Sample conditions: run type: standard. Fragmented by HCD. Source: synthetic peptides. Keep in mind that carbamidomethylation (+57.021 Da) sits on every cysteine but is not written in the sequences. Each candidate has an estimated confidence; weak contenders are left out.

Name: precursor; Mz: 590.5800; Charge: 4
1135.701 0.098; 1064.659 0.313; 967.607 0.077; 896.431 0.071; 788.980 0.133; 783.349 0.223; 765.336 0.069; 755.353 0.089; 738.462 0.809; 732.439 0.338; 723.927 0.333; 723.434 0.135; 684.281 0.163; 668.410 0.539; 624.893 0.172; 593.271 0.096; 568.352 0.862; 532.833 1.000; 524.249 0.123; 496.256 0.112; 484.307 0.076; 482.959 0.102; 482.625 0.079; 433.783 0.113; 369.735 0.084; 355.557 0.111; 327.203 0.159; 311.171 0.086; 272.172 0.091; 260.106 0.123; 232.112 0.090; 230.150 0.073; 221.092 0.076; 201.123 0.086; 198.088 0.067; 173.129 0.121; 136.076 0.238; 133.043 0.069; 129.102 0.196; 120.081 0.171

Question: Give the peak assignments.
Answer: 272.172 [y_2], 738.462 [y_6], 369.735 [y_6++], 433.783 [y_7++], 967.607 [y_8], 484.307 [y_8++], 1064.659 [y_9], 532.833 [y_9++], 355.557 [y_9+++], 1135.701 [y_10], 568.352 [y_10++], 624.893 [y_11++], 668.410 [y_12++], 732.439 [y_13++], 788.980 [y_14++], 221.092 [b_2], 524.249 [b_5], 684.281 [b_6], 783.349 [b_7], 896.431 [b_8], 723.434 [y_13-H2O++], 723.927 [y_13-NH3++], 765.336 [b_7-H2O], 496.256 [a_5], 755.353 [a_7], 173.129 [internal-SI-CO], 201.123 [internal-SI], 230.150 [internal-TK], 232.112 [internal-VC-CO], 260.106 [internal-VC], 327.203 [internal-PTK], 120.081 [imm. F], 133.043 [imm. C(cam)], 136.076 [imm. Y]

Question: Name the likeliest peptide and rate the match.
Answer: YGFGVCVIQSIAPTKPQKLPR
Match probability: 99%
Alternative assignments: nothing close

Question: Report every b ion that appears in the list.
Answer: b2, b5, b6, b7 and b8.

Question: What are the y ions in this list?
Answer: y2, y6, y7, y8, y9, y10, y11, y12, y13 and y14.

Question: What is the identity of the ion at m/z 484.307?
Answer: The annotation at m/z 484.307 is y_8++, which stands for the last 8 residues (TKPQKLPR), charge 2+.

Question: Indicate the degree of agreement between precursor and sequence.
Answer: The error is +1.1 ppm, given a calculated m/z of 590.5793.